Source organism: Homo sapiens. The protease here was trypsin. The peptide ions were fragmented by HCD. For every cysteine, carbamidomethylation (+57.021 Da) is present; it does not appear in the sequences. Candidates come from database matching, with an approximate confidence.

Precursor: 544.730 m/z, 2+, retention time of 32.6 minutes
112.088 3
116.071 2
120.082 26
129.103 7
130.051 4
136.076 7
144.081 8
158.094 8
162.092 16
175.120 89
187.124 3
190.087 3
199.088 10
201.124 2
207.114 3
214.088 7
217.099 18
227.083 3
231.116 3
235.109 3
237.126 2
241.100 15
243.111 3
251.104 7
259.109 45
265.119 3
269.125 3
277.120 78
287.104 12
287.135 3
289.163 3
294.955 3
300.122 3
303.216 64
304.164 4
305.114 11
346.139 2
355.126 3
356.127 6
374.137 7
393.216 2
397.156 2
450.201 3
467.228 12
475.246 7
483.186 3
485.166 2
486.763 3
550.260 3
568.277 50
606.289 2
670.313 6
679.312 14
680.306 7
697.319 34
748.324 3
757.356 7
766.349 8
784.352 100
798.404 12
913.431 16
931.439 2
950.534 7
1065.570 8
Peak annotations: 175.120 is y1 +R, 304.164 is y2 +E, 467.228 is y3 +Y, 568.277 is y4 +T, 697.319 is y5 +E, 784.352 is y6 +S, 305.114 is b2 +(ac)-DF, 158.094 is y1-NH3, 287.135 is y2-NH3, 450.201 is y3-NH3, 550.260 is y4-H2O, 679.312 is y5-H2O, 766.349 is y6-H2O, 287.104 is b2-H2O, 374.137 is b3-H2O, 130.051 is a1, 277.120 is a2, 207.114 is internal FS-CO, 217.099 is internal FS-H2O, 235.109 is internal FS, 237.126 is internal TY-CO, 265.119 is internal TY, 112.088 is imm R-NH3, 120.082 is imm F, 136.076 is imm Y
Proposed peptide: (ac)-DFSETYER - highly likely, 90%
Formula: C47H65N11O19
Calculated mass: 1087.4458 Da
Precursor neutral mass: 1087.445 Da
Stretches of unproven order: D1-F2